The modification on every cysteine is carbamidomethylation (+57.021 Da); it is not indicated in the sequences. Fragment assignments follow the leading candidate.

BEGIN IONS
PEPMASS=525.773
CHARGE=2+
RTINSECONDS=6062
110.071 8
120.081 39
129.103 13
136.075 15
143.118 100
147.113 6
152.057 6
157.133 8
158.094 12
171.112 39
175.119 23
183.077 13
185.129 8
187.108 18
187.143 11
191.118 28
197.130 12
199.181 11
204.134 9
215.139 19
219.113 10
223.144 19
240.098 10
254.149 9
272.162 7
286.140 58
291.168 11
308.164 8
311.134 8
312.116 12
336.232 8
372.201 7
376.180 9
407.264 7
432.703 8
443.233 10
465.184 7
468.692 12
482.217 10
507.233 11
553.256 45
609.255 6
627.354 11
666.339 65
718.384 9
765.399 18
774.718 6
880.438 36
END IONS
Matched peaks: y1 at 175.119, y3 at 482.217, y4 at 553.256, y5 at 666.339, y6 at 765.399, y7 at 880.438, b2 at 171.112, b3 at 286.140, y1-NH3 at 158.094, a2 at 143.118, int(LA-CO) at 157.133, int(LA) at 185.129, F immonium at 120.081
Call: GLDVLACFR, probability 99%
Mods: only the fixed ones | Monoisotopic mass: 1049.5328 Da | Protein: Transcriptional regulator, IclR family (Rmet_4732, Q1LE32) | Protein's organism: Cupriavidus metallidurans | Order taken from the database: G1-L2, C7-F8

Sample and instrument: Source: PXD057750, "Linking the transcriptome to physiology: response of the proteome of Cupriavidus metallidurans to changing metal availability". Species sampled: Cupriavidus metallidurans CH34. Experimental condition: medium: Tris-buffered mineral salt medium with sodium gluconate. Proteins were digested with trypsin. Recorded with HCD fragmentation (instrument: Orbitrap Exploris 480).